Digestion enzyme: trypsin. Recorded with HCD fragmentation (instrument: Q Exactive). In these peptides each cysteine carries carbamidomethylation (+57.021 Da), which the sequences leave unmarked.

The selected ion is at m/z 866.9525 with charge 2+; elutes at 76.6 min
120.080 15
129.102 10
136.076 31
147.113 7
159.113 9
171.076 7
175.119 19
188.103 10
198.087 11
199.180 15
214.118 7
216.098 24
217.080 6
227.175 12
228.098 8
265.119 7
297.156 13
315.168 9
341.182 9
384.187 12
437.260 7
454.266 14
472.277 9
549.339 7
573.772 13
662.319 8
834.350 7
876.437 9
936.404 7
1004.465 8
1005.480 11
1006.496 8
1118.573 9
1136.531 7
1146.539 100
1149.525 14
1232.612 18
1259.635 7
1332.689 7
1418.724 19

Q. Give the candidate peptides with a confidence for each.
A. NTVSVNLELTAEEWK (90%)

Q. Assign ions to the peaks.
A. 129.102 y1-H2O, 147.113 y1, 188.103 a2, 198.087 b2-H2O, 216.098 b2, 297.156 b3-H2O, 315.168 b3, 384.187 b4-H2O, 662.319 y5, 876.437 y7, 1005.480 y8, 1118.573 y9, 1232.612 y10, 1418.724 y12

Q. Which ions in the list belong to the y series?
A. y1, y5, y7, y8, y9, y10 and y12.

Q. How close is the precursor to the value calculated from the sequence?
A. The computed m/z is 866.9412; the error is therefore +13.0 ppm.